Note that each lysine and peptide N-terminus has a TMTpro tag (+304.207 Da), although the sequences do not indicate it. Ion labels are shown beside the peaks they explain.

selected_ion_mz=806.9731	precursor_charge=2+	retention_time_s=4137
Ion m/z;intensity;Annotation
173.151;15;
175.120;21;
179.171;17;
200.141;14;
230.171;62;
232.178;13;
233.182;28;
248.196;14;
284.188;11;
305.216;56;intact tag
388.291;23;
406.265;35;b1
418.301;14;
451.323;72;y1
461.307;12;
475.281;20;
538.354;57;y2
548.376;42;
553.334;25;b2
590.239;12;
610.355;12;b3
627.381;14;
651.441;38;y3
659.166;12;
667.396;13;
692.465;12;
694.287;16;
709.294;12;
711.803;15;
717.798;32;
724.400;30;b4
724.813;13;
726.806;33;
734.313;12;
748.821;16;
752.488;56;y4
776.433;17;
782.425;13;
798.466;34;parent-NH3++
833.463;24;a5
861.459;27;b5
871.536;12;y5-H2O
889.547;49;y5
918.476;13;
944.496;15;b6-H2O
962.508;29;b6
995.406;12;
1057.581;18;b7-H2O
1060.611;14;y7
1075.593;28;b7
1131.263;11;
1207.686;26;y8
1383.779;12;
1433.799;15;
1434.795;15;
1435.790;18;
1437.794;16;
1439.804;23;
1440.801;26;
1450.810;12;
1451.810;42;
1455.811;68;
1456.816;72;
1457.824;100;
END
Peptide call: TFGNHTLSK 0.99
Molecular formula: C60[13C]14H119N15[15N]4O20; Monoisotopic mass: 1611.9230 Da; Error: +5.4 ppm; Intensity explained: 40%; Organism: Mus musculus; Order not shown by the fragments: none

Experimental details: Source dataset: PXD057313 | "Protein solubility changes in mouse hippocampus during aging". The specimen is from Mus musculus. Sample conditions: run type: fraction series; material: hippocampus; fraction: 12. For digestion, trypsin was used. Instrument and fragmentation method: Orbitrap Exploris 480, HCD.